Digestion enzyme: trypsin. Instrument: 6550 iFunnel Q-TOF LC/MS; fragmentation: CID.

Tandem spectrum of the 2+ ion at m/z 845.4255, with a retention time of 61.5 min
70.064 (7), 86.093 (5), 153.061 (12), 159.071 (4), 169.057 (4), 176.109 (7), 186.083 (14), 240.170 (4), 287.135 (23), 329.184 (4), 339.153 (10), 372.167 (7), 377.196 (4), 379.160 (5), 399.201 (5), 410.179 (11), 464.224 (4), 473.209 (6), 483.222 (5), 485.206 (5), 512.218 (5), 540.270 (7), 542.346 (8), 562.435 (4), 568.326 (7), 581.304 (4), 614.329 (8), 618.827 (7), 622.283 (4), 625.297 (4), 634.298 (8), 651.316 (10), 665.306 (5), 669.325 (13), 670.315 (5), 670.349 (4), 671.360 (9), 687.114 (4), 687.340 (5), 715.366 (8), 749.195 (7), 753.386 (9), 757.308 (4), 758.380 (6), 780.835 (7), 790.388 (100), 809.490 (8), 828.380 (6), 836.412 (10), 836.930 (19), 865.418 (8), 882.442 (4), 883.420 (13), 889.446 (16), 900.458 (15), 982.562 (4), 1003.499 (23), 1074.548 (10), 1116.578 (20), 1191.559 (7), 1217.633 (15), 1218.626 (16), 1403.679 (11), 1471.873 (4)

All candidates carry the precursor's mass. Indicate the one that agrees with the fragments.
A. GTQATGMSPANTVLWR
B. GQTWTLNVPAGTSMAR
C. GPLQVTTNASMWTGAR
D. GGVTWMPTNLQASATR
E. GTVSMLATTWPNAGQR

B.

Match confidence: confident, 99%
Fragment assignments:
377.196 y3
464.224 y4
790.388 y8
889.446 y9
1003.499 y10
1116.578 y11
1217.633 y12
287.135 b3
473.209 b4
687.340 b6
900.458 b8
669.325 b6-18
670.315 b6-17
882.442 b8-18
883.420 b8-17
836.412 parent-18(2+)
329.184 int(TLN)
70.064 immonium P
1218.626 y12 M+1